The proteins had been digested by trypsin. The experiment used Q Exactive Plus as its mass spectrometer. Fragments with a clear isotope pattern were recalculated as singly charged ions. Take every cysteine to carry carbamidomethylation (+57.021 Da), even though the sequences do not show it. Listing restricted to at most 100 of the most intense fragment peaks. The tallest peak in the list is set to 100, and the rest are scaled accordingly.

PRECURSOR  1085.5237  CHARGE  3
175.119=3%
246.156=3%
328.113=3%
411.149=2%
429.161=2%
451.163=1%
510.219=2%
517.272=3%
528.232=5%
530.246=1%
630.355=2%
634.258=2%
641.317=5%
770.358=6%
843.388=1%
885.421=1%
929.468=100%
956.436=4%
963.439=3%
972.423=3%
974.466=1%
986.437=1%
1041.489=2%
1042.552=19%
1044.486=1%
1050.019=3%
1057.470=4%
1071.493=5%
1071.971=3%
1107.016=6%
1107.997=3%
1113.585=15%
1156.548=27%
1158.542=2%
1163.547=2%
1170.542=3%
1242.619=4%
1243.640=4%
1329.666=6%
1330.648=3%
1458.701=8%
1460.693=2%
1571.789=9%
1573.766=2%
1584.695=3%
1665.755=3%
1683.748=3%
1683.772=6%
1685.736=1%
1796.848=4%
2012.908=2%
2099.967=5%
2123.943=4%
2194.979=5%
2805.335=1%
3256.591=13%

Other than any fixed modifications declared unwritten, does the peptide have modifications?
No, none to report.

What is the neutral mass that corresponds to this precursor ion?
The m/z less the proton mass (1.00728), all multiplied by 3, is 3253.549 Da.

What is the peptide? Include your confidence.
SPGKAEAESDALPDDTVIESEALPSDIAAEAR
Confidence: 99%

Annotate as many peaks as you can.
{"y9": 929.468, "b12": 1156.548, "y10": 1042.552, "y11": 1113.585, "y15": 1571.789, "y14": 1458.701, "y13": 1329.666, "b8": 770.358, "b17": 1683.772, "b22(2+)": 1107.016, "b21(2+)": 1071.493, "internal-PDDTV": 528.232, "b7": 641.317, "b22-H2O": 2194.979, "b21-H2O": 2123.943, "y12": 1242.619, "b18": 1796.848, "internal-PDD": 328.113, "y20(2+)": 1050.019, "b17-H2O": 1665.755, "b19(2+)": 963.439, "b16": 1584.695, "y2": 246.156, "y1": 175.119, "b10": 972.423, "y5": 517.272, "y6": 630.355, "internal-PDDT": 429.161, "b23(2+)": 1163.547, "y20-NH3(2+)": 1041.489, "b20": 2012.908}